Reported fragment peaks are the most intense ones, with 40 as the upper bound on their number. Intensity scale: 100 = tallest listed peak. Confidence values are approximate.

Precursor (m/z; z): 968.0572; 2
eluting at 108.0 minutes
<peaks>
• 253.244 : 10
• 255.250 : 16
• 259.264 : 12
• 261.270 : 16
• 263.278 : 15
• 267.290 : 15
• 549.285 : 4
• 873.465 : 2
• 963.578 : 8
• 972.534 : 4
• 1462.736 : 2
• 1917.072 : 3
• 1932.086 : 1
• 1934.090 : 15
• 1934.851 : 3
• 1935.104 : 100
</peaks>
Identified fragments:
mz,ion
963.578,y6
549.285,b2 +(tmtpro)-ED
873.465,b5 +PNL
972.534,b6 +V
1935.104,precursor
Peptide call: (tmtpro)-EDPNLVPSITNK(tmtpro)
Chance of being right: 90%
Calculated monoisotopic mass: 1934.0970 Da | Matched intensity: 52% | Bond coverage: 3 of 11 | Protein: Cytochrome c oxidase subunit 5B, mitochondrial (LOC100768321, G3H1Q7) | Position in protein: 75-86 | Organism: Cricetulus griseus | Order not fixed by the main ion series: E1-D2, P3-L5, P7-K12

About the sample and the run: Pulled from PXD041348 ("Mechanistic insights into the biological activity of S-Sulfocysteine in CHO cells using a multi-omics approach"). Source species: Cricetulus griseus. Experimental condition: run type: fraction series; strain: CHO-K1 GS; material: cells; extract: tryptic peptides, high pH reversed-phase fraction; fraction: fraction 2. Enzyme used for proteolysis: trypsin. The instrument was timsTOF Pro.